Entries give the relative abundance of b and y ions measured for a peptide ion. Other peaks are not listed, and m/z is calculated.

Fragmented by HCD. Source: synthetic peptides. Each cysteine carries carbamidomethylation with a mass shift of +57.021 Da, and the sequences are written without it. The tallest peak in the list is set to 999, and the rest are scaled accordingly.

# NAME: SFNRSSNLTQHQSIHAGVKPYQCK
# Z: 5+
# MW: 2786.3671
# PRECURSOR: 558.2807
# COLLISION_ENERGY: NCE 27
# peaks
[147.11,375] y1,
[235.11,275] b2,
[307.14,225] y2,
[348.16,400] y5²⁺,
[349.15,175] b3,
[396.54,250] y10³⁺,
[397.18,200] b7²⁺,
[453.73,150] b8²⁺,
[490.26,225] y8²⁺,
[504.25,125] b9²⁺,
[505.93,125] y13³⁺,
[525.77,599] y9²⁺,
[534.27,200] b14³⁺,
[551.62,899] y14³⁺,
[579.95,175] b15³⁺,
[594.30,699] y10²⁺,
[598.27,100] y4,
[622.64,175] b17³⁺,
[627.98,999] y16³⁺,
[636.81,175] b11²⁺,
[655.66,150] b18³⁺,
[665.68,350] y17³⁺,
[679.32,350] b6,
[695.32,500] y5,
[700.84,125] b12²⁺,
[703.69,175] y18³⁺,
[744.35,275] b13²⁺,
[758.39,175] y13²⁺,
[793.36,699] b7,
[800.89,175] b14²⁺,
[826.92,300] y14²⁺,
[906.44,250] b8
//

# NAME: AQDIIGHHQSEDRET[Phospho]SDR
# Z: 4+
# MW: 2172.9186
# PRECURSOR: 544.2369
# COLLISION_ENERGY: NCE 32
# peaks
[175.12,320] y1,
[200.10,569] b2,
[315.13,320] b3,
[377.18,250] y3,
[422.17,70] y6²⁺,
[479.68,130] y7²⁺,
[480.52,160] y11³⁺,
[526.21,250] y12³⁺,
[545.22,849] y13³⁺,
[582.91,450] y14³⁺,
[587.72,60] y9²⁺,
[620.61,400] y15³⁺,
[658.95,999] y16³⁺,
[720.28,320] y11²⁺,
[788.81,80] y12²⁺,
[817.32,200] y13²⁺,
[873.86,80] y14²⁺
//

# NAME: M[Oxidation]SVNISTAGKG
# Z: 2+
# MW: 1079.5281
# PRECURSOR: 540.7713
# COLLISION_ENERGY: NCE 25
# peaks
[204.13,68] y2,
[235.07,568] b2,
[261.16,193] y3,
[332.19,159] y4,
[334.14,443] b3,
[374.20,23] y8²⁺,
[423.74,23] y9²⁺,
[433.24,193] y5,
[448.19,159] b4,
[503.26,34] b10²⁺,
[520.27,829] y6,
[561.27,272] b5,
[633.36,295] y7,
[648.30,34] b6,
[747.40,999] y8,
[749.35,23] b7,
[820.39,45] b8,
[846.47,511] y9,
[877.41,34] b9,
[933.50,216] y10
//